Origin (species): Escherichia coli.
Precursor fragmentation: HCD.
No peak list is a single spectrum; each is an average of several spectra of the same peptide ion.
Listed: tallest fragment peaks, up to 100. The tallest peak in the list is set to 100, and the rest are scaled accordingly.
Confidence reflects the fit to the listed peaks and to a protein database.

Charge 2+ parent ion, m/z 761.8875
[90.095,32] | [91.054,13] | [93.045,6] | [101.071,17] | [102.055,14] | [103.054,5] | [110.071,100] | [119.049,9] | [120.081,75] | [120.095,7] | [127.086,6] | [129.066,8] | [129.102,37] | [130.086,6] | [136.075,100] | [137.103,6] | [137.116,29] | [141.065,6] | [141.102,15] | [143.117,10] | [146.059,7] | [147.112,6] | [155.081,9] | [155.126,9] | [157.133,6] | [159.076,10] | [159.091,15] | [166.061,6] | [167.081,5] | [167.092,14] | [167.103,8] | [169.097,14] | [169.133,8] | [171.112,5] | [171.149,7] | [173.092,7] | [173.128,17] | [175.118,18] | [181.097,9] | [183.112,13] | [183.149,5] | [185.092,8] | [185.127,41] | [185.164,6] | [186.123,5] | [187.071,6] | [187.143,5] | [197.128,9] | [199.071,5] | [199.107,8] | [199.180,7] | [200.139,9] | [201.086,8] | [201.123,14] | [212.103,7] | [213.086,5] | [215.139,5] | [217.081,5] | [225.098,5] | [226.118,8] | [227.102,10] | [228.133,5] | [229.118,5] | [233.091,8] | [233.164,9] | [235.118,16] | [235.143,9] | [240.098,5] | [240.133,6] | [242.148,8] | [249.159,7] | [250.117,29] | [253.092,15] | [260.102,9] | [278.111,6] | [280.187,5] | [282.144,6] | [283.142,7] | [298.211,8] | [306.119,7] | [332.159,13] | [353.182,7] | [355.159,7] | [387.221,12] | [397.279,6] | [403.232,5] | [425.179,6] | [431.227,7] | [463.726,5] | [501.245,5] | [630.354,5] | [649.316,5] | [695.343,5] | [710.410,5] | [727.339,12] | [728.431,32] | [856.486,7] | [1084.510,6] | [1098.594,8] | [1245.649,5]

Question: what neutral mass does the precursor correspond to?
The m/z less the proton mass (1.00728), all multiplied by 2, is 1521.760 Da.

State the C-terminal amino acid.
R, that is, arginine.

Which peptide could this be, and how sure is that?
NYFNQQPAYVLR[+10.0083]
Conf.: 0.99

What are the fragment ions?
101.071 = imm(Q); 120.081 = imm(F); 136.075 = imm(Y); 185.127 = y1; 250.117 = a2; 260.102 = b2-H2O; 278.111 = b2; 298.211 = y2; 332.159 = internal-PAY; 397.279 = y3; 425.179 = b3; 431.227 = internal-PAYV; 728.431 = y6; 856.486 = y7; 1098.594 = y9; 1245.649 = y10